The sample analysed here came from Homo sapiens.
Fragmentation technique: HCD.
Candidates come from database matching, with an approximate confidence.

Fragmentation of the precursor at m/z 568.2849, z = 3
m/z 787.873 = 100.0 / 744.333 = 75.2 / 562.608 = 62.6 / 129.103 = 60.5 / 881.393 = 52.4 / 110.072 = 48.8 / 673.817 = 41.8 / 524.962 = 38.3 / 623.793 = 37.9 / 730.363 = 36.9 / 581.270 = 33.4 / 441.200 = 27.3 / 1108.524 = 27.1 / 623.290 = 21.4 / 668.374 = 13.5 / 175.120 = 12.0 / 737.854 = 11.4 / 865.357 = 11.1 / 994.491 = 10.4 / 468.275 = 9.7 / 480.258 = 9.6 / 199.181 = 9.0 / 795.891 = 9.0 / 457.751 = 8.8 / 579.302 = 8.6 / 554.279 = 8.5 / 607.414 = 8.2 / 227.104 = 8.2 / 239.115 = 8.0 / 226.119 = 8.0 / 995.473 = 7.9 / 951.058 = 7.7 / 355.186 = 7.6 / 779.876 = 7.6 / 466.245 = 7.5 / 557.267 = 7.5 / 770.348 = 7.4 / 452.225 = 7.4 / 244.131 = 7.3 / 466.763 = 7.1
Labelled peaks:
175.120: y1
452.225: y3
581.270: y4
744.333: y5
881.393: y6
441.200: y6²⁺
1108.524: y8
623.290: y9²⁺
673.817: y10²⁺
730.363: y11²⁺
787.873: y12²⁺
244.131: b2
355.186: b6²⁺
480.258: b8²⁺
226.119: b2-H2O
227.104: b2-NH3
562.608: precursor-NH3³⁺
239.115: internal TH
466.245: internal ITHN
110.072: imm H
Best hit: KDITHNIHYENYR, 0.99
Modifications: none
Molecular formula: C75H111N23O23
Theoretical neutral mass: 1701.8223 Da
Matched intensity: 67%
Cleavages seen: 11 of 12
From protein: Septin-12 (SEPTIN12, Q8IYM1)
Species: Homo sapiens
Observed mass: 1701.833 Da